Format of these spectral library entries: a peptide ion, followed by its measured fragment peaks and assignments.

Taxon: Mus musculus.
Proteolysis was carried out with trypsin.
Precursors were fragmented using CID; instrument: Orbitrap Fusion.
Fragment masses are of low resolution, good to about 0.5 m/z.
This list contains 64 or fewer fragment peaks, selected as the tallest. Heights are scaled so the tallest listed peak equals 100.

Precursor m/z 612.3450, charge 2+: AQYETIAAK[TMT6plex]
200.23=2.2 b2,
293.32=1.5,
363.31=3.4 b3,
375.73=7.8,
376.45=67.9 y1,
377.41=9.6 y1 M+1,
394.33=1.3,
446.42=1.9,
447.41=72.4 y2,
448.41=15.2 y2 M+1,
475.28=1.4,
486.84=2.0,
489.46=2.2,
492.36=7.8 b4,
493.41=1.4 b4 M+1,
495.23=2.3,
503.79=2.1,
504.44=1.4,
513.00=10.5 y7^2+,
517.46=3.4,
518.46=100.0 y3,
519.51=15.4 y3 M+1,
559.26=1.7,
562.98=1.3,
575.57=4.4,
578.16=1.5,
585.96=1.6,
589.45=1.6,
593.28=9.1 b5,
594.59=13.0,
600.32=3.8,
602.57=2.8,
603.59=35.6 parent-H2O^2+,
630.60=1.8,
631.57=16.2 y4,
632.49=4.5 y4 M+1,
633.30=1.6,
634.46=1.9,
649.39=1.4,
664.41=1.8,
671.38=2.8,
678.33=2.1 a6,
688.33=24.2 b6-H2O,
689.50=13.9 b6-H2O M+1,
706.37=50.7 b6,
707.38=12.9 b6 M+1,
731.41=1.4,
732.47=11.6 y5,
733.61=4.0 y5 M+1,
742.32=1.7,
759.35=18.9 b7-H2O,
760.36=10.0,
761.33=1.8,
776.82=1.5,
777.44=31.2 b7,
778.40=9.3 b7 M+1,
830.35=13.5 b8-H2O,
831.52=7.4,
848.39=32.1 b8,
849.44=11.0 b8 M+1,
861.53=6.7 y6,
862.52=1.9 y6 M+1,
1024.48=8.2 y7,
1025.55=4.8 y7 M+1
Confidence in the match: firm